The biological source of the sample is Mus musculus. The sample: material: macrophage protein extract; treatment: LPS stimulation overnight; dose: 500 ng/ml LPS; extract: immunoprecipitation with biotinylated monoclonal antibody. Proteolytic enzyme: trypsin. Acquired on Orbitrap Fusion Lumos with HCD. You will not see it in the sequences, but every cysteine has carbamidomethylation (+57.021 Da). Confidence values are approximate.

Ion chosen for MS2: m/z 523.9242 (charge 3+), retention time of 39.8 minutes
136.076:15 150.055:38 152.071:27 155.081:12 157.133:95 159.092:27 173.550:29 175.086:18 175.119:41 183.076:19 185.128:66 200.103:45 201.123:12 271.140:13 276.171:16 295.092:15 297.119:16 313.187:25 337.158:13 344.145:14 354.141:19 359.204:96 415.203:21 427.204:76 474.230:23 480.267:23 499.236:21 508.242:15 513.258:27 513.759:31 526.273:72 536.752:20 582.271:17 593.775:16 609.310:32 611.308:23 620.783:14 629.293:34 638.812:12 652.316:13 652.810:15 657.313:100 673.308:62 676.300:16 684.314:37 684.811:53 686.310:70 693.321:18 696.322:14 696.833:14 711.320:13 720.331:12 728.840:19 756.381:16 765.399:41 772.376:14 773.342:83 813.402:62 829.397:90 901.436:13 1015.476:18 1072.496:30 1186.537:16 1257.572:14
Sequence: LAQSNGWGVMVS[+27.9949]HR
Reliability: highly likely
Runners-up: n/a
Modified residues: formylation on S12
Matched intensity: 39%
Bonds covered: 9 of 13
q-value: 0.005
Order not fixed by the main ion series: S4-W7, S12-H13
Fragment ions: 157.13 is a2; 159.09 is imm W; 175.12 is y1; 185.13 is b2; 313.19 is b3; 427.20 is y3; 526.27 is y4; 620.78 is y11-NH3(2+); 629.29 is y11(2+); 657.31 is y5; 684.31 is y12-H2O(2+); 684.81 is y12-NH3(2+); 693.32 is y12(2+); 720.33 is y13-NH3(2+); 728.84 is y13(2+); 756.38 is y6; 813.40 is y7; 1257.57 is y11